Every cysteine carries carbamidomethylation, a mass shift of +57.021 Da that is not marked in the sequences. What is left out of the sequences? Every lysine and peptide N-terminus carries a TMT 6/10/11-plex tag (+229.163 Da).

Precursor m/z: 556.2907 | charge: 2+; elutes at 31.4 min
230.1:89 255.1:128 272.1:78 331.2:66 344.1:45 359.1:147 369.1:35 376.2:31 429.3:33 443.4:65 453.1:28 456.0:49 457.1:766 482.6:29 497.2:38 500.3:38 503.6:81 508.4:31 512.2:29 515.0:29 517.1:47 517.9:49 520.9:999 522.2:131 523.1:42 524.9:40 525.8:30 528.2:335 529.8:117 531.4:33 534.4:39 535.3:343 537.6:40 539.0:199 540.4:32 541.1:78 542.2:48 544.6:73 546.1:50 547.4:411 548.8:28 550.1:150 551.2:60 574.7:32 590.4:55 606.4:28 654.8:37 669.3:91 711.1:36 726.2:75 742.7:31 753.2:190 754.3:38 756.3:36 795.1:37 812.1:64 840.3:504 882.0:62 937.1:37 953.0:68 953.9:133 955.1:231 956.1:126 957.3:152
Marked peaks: 272.1 = y2 +PR; 753.2 = y6; 359.1 = b1 +E; 522.2 = b2 +Y; 669.3 = b3 +F; 840.3 = b5 +GN; 255.1 = y2-NH3; 369.1 = y3-NH3; 331.2 = a1; 547.4 = parent-H2O++; 523.1 = b2 isotope; 754.3 = y6 isotope
Matches:
* EYFGNPR, 0.98
Precursor mass error: +0.7 ppm
Explained intensity: 26%
Backbone bonds with an ion: 4 of 6
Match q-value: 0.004
Source protein: Integrin beta-5 (Itgb5, O70309)
Residues: 52-58
Protein's organism: Mus musculus
Observed mass: 1110.567 Da

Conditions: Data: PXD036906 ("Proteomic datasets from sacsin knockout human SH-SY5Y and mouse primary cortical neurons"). organism=Mus musculus. The protease used was trypsin. The fragmentation method was CID. Fragments were measured at unit resolution, so match them within 0.5 m/z.